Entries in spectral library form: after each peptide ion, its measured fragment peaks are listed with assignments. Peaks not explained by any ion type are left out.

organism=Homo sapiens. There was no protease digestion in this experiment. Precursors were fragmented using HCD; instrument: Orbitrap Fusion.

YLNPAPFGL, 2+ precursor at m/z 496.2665
86.10 986 L/I immonium
87.06 71 N immonium
120.08 387 F immonium
132.10 621 y1
136.08 500 Y immonium
141.10 47 internal-PA-CO
169.10 141 internal-PA
171.11 46 y2-H2O
189.12 642 y2
205.10 64 internal-FG
212.10 199 internal-NP
217.13 357 internal-PF-CO
228.13 63 internal-LN
245.13 200 internal-PF
249.16 289 a2
266.15 26 internal-PAP
277.15 201 b2
283.14 91 internal-NPA
302.15 137 internal-PFG
336.19 108 y3
391.20 335 b3
413.22 45 internal-PAPF
433.24 999 y4
471.22 27 b4-NH3
487.75 36 precursor-NH3^2
488.25 132 b4
504.28 55 y5
531.29 79 a5
542.26 144 b5-NH3
559.29 575 b5
601.33 253 y6
639.31 53 b6-NH3
656.34 69 b6
715.37 40 y7
786.38 86 b7-NH3
803.41 331 b7
843.40 72 b8-NH3
860.43 311 b8
Confidence: confident

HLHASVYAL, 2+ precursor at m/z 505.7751
86.10 706 L/I immonium
110.07 503 H immonium
132.10 416 y1
136.08 982 Y immonium
185.13 34 y2-H2O
203.14 339 y2
207.11 115 internal-YA-CO
209.10 103 internal-HA
223.16 59 a2
235.11 96 internal-YA
251.15 182 b2
264.64 111 b5-H2O^2
273.64 146 b5^2
278.12 94 internal-HAS-H2O
296.14 52 internal-HAS
314.17 97 b6-H2O^2
323.18 105 b6^2
366.20 67 y3
370.20 221 b3-H2O
388.21 105 b3
395.20 43 internal-HASV
404.71 349 b7^2
440.23 999 b8^2
459.25 72 b4
496.77 73 precursor-H2O^2
528.27 159 b5-H2O
546.28 183 b5
617.35 87 a6
627.34 317 b6-H2O
645.35 458 b6
780.42 38 a7
808.41 434 b7
879.45 193 b8
Confidence: confident